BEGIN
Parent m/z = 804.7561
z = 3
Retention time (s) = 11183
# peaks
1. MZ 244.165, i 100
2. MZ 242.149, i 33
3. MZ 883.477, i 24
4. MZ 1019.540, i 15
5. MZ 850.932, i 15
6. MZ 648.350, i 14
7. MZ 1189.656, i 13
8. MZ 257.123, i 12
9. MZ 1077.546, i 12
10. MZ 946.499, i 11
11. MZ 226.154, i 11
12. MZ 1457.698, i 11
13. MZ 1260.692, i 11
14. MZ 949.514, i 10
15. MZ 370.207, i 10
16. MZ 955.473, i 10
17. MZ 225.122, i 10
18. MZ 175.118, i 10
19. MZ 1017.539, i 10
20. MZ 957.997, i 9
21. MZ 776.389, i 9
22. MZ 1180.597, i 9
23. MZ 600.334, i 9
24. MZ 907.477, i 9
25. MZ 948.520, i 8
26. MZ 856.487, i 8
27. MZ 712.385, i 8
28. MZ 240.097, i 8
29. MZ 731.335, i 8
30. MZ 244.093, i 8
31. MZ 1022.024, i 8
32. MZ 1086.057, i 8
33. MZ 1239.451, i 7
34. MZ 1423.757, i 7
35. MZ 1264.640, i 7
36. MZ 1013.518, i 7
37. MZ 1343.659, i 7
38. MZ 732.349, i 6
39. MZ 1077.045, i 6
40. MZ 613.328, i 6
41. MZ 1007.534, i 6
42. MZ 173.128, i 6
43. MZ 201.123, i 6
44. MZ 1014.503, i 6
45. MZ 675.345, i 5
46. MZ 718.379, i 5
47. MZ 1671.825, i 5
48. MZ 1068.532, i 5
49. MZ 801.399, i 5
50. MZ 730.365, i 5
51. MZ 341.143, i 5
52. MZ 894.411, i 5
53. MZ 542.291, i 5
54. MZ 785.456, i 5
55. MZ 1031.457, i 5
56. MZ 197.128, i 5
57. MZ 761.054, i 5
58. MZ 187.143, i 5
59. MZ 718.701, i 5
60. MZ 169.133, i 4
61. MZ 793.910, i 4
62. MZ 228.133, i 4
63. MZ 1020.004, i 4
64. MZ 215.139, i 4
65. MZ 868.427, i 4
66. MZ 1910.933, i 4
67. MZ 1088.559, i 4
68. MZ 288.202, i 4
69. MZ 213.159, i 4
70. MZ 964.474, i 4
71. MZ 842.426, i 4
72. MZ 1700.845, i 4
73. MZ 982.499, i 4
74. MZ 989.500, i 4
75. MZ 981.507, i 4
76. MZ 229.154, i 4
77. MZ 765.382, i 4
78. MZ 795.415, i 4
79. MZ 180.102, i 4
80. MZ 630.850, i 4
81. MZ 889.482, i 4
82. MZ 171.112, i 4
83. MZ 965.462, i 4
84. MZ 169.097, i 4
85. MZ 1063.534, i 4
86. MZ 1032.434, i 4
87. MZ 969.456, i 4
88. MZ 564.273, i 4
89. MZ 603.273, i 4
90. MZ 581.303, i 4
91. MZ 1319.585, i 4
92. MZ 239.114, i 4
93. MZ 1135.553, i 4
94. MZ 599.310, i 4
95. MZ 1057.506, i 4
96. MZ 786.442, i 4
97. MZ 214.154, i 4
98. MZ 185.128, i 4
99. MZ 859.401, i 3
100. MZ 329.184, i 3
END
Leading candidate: IQQQTINYYAGLYAK[+57.0215]GALDPK [70%]
Measured neutral mass: 2411.246 Da
Identified fragments: {"y_2": 244.17, "y_3^2+": 180.10, "y_6": 600.33, "y_7": 785.46, "y_8": 856.49, "y_9": 1019.54, "y_11": 1189.66, "y_12": 1260.69, "y_12^2+": 630.85, "y_13": 1423.76, "y_14^2+": 793.91, "y_15": 1700.85, "y_15^2+": 850.93, "y_16^2+": 907.48, "y_17^2+": 958.00, "y_18^2+": 1022.02, "y_19^2+": 1086.06, "b_2": 242.15, "b_3": 370.21, "b_5": 599.31, "b_6": 712.39, "b_8": 989.50, "y_2-18": 226.15, "y_15-17^2+": 842.43, "y_18-17^2+": 1013.52, "y_19-18^2+": 1077.05, "y_19-17^2+": 1077.55, "b_2-17": 225.12, "b_5-18": 581.30, "b_9-17": 1135.55, "a_2": 214.15, "internal GL": 171.11, "internal AL": 185.13, "internal TI-28": 187.14, "internal TI-18": 197.13, "internal TI": 215.14, "internal IN": 228.13, "internal QQ": 257.12}

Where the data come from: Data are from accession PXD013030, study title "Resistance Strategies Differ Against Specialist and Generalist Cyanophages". Sample conditions: organism: Synechococcus; treatment: cyanophage infection. Proteolysis: trypsin. Setup: Q Exactive, HCD.